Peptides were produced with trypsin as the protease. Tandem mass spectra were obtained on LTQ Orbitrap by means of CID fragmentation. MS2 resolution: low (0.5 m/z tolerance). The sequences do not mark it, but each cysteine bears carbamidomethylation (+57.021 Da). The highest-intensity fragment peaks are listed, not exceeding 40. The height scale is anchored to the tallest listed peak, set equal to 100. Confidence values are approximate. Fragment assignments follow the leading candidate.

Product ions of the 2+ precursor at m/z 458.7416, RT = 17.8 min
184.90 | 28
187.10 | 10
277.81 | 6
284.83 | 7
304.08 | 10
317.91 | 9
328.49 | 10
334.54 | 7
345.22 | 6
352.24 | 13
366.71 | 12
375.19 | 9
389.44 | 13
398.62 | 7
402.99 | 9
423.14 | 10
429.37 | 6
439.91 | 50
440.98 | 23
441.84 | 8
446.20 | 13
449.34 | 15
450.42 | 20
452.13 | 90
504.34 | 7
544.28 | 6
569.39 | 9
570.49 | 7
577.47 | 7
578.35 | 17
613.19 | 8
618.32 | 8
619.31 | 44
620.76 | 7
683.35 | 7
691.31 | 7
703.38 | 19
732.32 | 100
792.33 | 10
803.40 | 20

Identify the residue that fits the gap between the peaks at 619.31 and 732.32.
Measured gap 113.01 versus residue mass 113.08: a match to leucine or isoleucine (L/I).

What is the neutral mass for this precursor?
Using (m/z − 1.00728) × 2, the mass is 915.469 Da.

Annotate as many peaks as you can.
y2 +ER 304.08, y3 +A 375.19, y4 +E 504.34, y5 +D 619.31, y6 +L 732.32, y6^2 366.71, y7 +A 803.40, b2 +IA 184.90, b6 613.19

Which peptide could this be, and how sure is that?
IALDEAER (99%)